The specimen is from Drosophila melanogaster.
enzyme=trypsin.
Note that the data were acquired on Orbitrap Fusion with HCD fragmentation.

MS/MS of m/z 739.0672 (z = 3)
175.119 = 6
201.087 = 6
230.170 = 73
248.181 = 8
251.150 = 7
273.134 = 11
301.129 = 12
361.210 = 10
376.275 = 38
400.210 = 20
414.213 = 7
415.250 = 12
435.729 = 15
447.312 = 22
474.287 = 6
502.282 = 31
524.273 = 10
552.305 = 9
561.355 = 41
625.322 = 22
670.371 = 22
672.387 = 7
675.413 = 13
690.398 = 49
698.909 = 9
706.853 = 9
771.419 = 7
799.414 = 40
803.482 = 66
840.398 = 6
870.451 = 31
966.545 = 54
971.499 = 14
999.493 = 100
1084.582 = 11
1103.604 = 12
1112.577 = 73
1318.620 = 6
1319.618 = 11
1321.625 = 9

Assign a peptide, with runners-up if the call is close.
[+229.1629]-GQSPAEAELHYLENAK[+229.1629]
Confidence: 90%
Lower-ranked matches: none close

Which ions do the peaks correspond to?
201.09 is int AE, 230.17 is whole tag, 251.15 is int LH, 273.13 is int HY-CO, 301.13 is int HY, 376.28 is y1, 414.21 is int LHY, 415.25 is b2, 447.31 is y2, 474.29 is a3, 502.28 is b3, 552.31 is y7^2+, 561.36 is y3, 625.32 is b10^2+, 670.37 is b5, 672.39 is y4-H2O, 690.40 is y4, 706.85 is b11^2+, 771.42 is a6, 799.41 is b6, 803.48 is y5, 870.45 is b7, 966.55 is y6, 971.50 is a8, 999.49 is b8, 1084.58 is a9, 1103.60 is y7, 1112.58 is b9